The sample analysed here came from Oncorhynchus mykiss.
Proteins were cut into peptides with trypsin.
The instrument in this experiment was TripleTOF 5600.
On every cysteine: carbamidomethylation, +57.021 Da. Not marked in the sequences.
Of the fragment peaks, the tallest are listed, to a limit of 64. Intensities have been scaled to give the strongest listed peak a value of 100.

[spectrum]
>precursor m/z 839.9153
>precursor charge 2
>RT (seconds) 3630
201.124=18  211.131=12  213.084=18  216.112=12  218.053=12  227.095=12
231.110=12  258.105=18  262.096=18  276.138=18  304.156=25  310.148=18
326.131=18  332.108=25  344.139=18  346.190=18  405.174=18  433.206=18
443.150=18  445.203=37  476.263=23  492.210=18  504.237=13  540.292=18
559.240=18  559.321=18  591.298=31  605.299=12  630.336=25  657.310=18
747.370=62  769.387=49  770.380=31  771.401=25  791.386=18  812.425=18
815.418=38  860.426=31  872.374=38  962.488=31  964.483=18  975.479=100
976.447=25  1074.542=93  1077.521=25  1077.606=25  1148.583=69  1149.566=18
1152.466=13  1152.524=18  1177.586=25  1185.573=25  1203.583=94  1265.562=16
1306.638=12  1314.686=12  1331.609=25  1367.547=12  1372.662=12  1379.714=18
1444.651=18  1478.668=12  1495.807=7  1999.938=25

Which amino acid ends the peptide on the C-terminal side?
Arginine, i.e. R.

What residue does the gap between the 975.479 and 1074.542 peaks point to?
Gap 99.063: valine (V), residue mass 99.068.

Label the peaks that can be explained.
304.16 is y2 +ER | 433.21 is y3 +E | 747.37 is y6 +TNV | 975.48 is y8 +DI | 1074.54 is y9 +V | 1203.58 is y10 +E | 201.12 is b2 +IS | 605.30 is b5 +FQE | 1185.57 is y10-H2O | 657.31 is y11-H2O++ | 492.21 is SFQE internal

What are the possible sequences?
1. ISFQEVDITNVEER, secure

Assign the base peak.
The peak at m/z 975.479 belongs to y8, i.e. the last 8 residues (DITNVEER), charge 1+.

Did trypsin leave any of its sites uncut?
None were missed.